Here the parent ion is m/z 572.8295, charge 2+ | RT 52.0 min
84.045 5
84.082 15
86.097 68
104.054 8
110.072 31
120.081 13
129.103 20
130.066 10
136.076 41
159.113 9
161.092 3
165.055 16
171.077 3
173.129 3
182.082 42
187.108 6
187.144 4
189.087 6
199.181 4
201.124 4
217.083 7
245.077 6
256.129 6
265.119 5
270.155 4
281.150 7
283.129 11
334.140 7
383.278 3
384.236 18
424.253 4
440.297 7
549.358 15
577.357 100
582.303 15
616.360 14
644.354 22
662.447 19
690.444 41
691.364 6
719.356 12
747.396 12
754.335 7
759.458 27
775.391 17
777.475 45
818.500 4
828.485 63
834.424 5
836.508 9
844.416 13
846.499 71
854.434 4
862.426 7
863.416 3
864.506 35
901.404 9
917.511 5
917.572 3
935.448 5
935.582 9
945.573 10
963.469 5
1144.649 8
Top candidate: RILGHLSSVY
Confidence: 99%
PTMs: none
Calculated monoisotopic mass: 1143.6400 Da
Mass error: +3.8 ppm
Explained intensity: 58%
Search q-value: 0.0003
Interpreted peaks: 577.357 = b5, 846.499 = b8-H2O, 86.097 = imm. L/I, 777.475 = b7, 182.082 = y1, 136.076 = imm. Y, 690.444 = b6, 864.506 = b8, 110.072 = imm. H, 759.458 = b7-H2O, 662.447 = a6, 945.573 = b9-H2O, 159.113 = internal SV-CO, 836.508 = a8, 1144.649 = p, 281.150 = y2, 440.297 = b4, 187.108 = internal SV, 201.124 = internal LS, 173.129 = internal LS-CO, 383.278 = b3

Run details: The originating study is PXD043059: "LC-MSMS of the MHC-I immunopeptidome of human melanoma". The sample was sourced from Homo sapiens. Experimental condition: extract: MHC class I immunoprecipitated peptides. No protease was added before measurement. Run on orbitrap.